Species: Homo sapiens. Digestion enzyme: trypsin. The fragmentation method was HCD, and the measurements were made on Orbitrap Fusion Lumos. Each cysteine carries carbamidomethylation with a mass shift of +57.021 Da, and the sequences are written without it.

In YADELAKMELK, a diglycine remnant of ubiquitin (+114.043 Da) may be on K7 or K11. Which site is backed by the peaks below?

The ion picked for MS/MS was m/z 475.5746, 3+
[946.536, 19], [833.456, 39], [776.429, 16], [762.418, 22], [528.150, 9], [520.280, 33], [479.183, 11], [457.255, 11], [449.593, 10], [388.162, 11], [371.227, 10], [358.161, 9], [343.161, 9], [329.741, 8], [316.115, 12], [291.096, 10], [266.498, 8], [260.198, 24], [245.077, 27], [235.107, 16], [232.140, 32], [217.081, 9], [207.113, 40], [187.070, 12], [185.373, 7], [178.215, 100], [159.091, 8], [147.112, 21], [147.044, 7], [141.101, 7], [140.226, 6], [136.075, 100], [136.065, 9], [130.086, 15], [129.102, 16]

The modification is on K7: YADELAK(gg)MELK. Take y1 at 147.112, y2 at 260.198 and y4 at 520.280: this evidence fits K7 and not K11.

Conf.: 99%
Peak identities:
- 147.112: y1
- 260.198: y2
- 520.280: y4
- 762.418: y5
- 833.456: y6
- 946.536: y7
- 235.107: b2
- 479.183: b4
- 129.102: y1-H2O
- 130.086: y1-NH3
- 371.227: y3-H2O
- 207.113: a2
- 187.070: internal AD
- 217.081: internal DE-CO
- 245.077: internal DE
- 316.115: internal ADE
- 358.161: internal DEL
- 136.075: imm. Y